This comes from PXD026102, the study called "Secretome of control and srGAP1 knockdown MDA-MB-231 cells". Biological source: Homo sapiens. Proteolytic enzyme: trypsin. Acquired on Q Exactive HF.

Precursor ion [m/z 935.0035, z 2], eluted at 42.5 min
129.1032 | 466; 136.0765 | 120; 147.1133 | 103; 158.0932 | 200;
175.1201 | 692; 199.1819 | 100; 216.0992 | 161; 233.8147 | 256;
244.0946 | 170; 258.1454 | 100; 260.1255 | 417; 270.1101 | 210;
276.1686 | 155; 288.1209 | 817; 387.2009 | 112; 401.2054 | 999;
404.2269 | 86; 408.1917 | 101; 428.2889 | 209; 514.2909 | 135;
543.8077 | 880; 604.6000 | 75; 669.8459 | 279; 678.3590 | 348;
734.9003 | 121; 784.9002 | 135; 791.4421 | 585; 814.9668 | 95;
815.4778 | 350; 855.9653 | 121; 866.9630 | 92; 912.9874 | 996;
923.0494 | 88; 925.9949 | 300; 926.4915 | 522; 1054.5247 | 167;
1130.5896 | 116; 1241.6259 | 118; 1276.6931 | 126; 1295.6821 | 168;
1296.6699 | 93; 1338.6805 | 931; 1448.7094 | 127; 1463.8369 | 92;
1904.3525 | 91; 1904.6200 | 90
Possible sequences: {"[Carbamidomethyl]-TELLPGDRDNLAIQTR": "85%", "anything else": "15%"}
Chemical formula: C78H133N25O28
Precursor mass error: +9.2 ppm
Protein: Insulin-like growth factor-binding protein 7 (IGFBP7, Q16270)
Position in protein: 206-221
Organism: Homo sapiens
Observed mass: 1867.992 Da
Residues whose order the peaks leave open: P5-D7, R8-D9, N10-I13
Marked peaks:
y1-17: 158.09
y1: 175.12
a2: 260.13
b2-18: 270.11
y2: 276.17
b2: 288.12
y3-17: 387.20
b3: 401.21
y3: 404.23
b4: 514.29
y9^2: 543.81
y12-17^2: 669.85
y12^2: 678.36
y13^2: 734.90
y14^2: 791.44
y7: 815.48
y15^2: 855.97
parent-18^2: 925.99
parent-17^2: 926.49
b9: 1054.52
y11-17: 1241.63
y12-17: 1338.68